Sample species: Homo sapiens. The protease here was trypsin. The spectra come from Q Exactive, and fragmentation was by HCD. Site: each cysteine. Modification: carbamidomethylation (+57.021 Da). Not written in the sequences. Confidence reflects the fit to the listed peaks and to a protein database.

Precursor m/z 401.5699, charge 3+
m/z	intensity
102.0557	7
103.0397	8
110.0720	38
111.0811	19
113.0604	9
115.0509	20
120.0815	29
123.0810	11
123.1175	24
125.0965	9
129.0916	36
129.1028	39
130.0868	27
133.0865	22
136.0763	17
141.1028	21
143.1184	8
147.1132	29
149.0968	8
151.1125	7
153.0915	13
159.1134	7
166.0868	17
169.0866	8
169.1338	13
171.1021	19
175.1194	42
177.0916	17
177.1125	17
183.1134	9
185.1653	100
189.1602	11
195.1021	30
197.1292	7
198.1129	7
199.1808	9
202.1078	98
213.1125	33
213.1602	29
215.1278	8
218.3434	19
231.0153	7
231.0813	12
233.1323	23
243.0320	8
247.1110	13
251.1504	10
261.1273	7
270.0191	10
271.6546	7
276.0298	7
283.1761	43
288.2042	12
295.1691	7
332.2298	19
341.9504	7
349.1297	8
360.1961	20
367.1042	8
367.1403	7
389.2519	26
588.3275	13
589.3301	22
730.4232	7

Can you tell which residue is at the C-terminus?
Lysine (K).

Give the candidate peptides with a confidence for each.
LVM(ox)LNNLK(gg)K
How sure: 99%

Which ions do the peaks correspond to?
ion	m/z
y1-H2O	129.10
y1-NH3	130.09
y1	147.11
a2	185.17
b2	213.16
b3	360.20
y2	389.25
y5	730.42

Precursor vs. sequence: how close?
By calculation the m/z is 401.5690, which means an error of +2.2 ppm.

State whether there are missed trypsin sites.
No site was missed.

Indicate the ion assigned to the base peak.
m/z 185.1653 corresponds to a2, i.e. the first 2 residues (LV), charge 1+, minus CO.